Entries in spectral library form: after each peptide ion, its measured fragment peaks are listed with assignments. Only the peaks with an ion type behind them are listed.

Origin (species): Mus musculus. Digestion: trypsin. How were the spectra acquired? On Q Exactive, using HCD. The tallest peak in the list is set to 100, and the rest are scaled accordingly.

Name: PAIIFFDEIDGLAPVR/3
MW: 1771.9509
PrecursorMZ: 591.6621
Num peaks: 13
169.097 17 b2
175.119 18 y1
245.076 10 internal-DE
282.182 38 b3
354.214 11 y3-NH3
371.241 39 y3
395.266 13 b4
442.278 57 y4
542.331 13 b5
555.358 19 y5
612.385 75 y6
727.409 100 y7
933.475 13 b8
How sure: almost certain, 99%

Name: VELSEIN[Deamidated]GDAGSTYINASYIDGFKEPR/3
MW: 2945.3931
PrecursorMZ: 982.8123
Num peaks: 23
217.082 14 internal-SE
229.118 100 b2
272.172 60 y2
312.156 14 internal-ELS-H2O
330.167 15 internal-ELS
342.202 19 b3
459.211 13 internal-ELSE
540.265 16 b5-H2O
558.281 18 b5
733.404 86 y6
959.457 20 y17^2
994.994 22 y18^2
1081.022 42 y20^2
1124.552 15 y9
1138.531 56 y21^2
1195.049 14 y22^2
1211.604 23 y10
1265.601 14 y11-NH3
1303.109 23 y24^2
1303.613 61 y24^2 13C
1359.623 17 y25^2
1396.686 71 y12
1509.777 45 y13
How sure: almost certain, 98%

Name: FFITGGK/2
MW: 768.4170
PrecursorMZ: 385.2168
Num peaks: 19
74.061 1 immonium T
84.082 7 immonium K-NH3
86.097 29 immonium L/I
120.081 100 immonium F
129.103 15 y1-H2O
130.087 3 y1-NH3
147.113 6 y1
197.129 2 internal-IT-H2O
215.139 2 internal-IT
216.099 2 internal-TGG
244.129 3 y3-NH3
261.157 14 y3
267.150 21 a2
295.145 4 b2
345.179 2 y4-NH3
362.205 12 y4
457.278 2 y5-H2O
475.288 13 y5
622.358 4 y6
How sure: almost certain, 99%

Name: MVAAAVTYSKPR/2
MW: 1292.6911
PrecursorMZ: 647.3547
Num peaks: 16
104.053 10 immonium M
175.119 14 y1
203.121 100 a2
214.119 15 internal-AAA
231.117 55 b2
272.171 21 y2
302.154 65 b3
373.190 18 b4
444.232 13 b5
532.299 22 y10^2
650.366 20 y5
751.414 84 y6
850.478 41 y7
921.510 60 y8
992.547 46 y9
1063.572 86 y10
How sure: almost certain, 99%